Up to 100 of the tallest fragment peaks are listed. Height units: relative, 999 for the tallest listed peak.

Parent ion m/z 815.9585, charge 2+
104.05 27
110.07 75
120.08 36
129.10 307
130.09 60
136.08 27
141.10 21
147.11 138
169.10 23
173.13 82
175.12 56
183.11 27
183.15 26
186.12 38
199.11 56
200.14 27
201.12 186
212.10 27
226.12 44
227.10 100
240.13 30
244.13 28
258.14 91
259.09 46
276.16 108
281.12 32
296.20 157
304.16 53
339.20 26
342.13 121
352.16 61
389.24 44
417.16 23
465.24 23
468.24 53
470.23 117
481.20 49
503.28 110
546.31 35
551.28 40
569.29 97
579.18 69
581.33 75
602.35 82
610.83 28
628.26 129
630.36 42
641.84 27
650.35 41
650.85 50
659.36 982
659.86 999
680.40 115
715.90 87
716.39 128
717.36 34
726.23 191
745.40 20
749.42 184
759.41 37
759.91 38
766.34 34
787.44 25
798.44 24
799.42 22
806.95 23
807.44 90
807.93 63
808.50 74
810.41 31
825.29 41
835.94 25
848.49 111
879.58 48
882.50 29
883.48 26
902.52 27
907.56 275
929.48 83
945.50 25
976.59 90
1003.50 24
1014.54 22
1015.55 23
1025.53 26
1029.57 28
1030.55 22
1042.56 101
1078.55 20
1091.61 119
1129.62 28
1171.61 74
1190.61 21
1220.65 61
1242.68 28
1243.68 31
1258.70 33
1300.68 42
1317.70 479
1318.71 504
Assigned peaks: y1 +K at 147.11; y2 +E at 276.16; y3 +I at 389.24; y4 +N at 503.28; y5 +V at 602.35; y6 +F at 749.42; y7 +V at 848.49; y8 +K at 976.59; y9 +D at 1091.61; y9^2 at 546.31; y10 +E at 1220.65; y10^2 at 610.83; y11 +P at 1317.70; y11^2 at 659.36; y12^2 +I at 715.90; y13^2 +S at 759.41; b2 +LS at 201.12; b8 at 882.50; b9 +F at 1029.57; b11 +VN at 1242.68; y1-18 at 129.10; y1-17 at 130.09; y2-18 at 258.14; y11-17 at 1300.68; y11-18^2 at 650.35; y11-17^2 at 650.85; b2-18 at 183.11; b3-18 at 296.20; a2 at 173.13; precursor-18^2 at 806.95; precursor-17^2 at 807.44; int. PE-28 at 199.11; int. PE at 227.10; int. DK at 244.13; int. PED at 342.13; int. PEDK at 470.23; int. PEDKV at 569.29; Imm-F at 120.08; y11^2 isotope at 659.86; y13^2 isotope at 759.91; b11 isotope at 1243.68; y11 isotope at 1318.71
Peptide: LSIPEDKVFVNIEK
Confidence in the match: 99%
PTMs: none
Precursor mass error: +2.9 ppm
Matched intensity: 68%
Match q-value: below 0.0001
Protein's organism: Akkermansia muciniphila
Neutral mass: 1629.902 Da
Order taken from the database: none

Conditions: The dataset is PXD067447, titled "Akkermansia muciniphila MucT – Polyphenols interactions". Source species: Akkermansia muciniphila ATCC BAA-835. The sample: strain: MucT (ATCC BAA-835); material: cells; medium: basal medium; treatment: vehicle control; time: 21 h. Enzyme used for proteolysis: trypsin. The fragmentation method was HCD, and the measurements were made on Orbitrap Exploris 480.